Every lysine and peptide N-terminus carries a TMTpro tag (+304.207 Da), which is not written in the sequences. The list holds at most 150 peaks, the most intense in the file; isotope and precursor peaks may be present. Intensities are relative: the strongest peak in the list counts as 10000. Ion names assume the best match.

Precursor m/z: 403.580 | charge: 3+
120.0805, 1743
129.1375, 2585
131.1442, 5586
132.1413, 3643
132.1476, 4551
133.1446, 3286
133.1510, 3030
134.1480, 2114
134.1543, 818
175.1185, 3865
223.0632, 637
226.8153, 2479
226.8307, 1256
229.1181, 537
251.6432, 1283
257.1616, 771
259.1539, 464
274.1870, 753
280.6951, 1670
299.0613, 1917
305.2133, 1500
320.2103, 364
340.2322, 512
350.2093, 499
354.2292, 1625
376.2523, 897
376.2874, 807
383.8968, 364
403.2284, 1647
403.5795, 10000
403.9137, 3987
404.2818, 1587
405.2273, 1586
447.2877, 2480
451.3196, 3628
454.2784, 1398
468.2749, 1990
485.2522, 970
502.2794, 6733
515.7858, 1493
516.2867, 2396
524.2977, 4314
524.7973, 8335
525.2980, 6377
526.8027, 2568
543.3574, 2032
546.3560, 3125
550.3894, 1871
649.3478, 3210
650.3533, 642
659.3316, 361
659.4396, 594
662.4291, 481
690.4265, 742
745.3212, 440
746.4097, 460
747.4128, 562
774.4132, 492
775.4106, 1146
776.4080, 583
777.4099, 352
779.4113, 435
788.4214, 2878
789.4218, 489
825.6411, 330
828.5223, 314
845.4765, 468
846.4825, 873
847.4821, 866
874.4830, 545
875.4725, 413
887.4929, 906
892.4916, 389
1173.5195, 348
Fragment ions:
120.0805	imm(F)
129.1375	reporter
131.1442	reporter
132.1413	reporter
132.1476	reporter
133.1446	reporter
133.1510	reporter
134.1480	reporter
134.1543	reporter
175.1185	y1
251.6432	y4²⁺
257.1616	y2-NH3
274.1870	y2
280.6951	b2²⁺
305.2133	cleaved tag
354.2292	b3²⁺
376.2874	a1
403.5795	precursor³⁺
403.9137	precursor³⁺+i
405.2273	y3
468.2749	b5²⁺
485.2522	y4-NH3
502.2794	y4
543.3574	b2-NH3
649.3478	y5
650.3533	y5+i
690.4265	b3-NH3
788.4214	y6-NH3
789.4218	y6-NH3+i
Top candidate: VRFPMVR
Probability: 99%
Elemental formula: C49[13C]7H94N14[15N]2O11S
Calculated mass: 1207.7184 Da
Neutral mass: 1207.718 Da

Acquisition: Proteolysis: trypsin. The mass spectrometer used for acquisition was Orbitrap Fusion Lumos.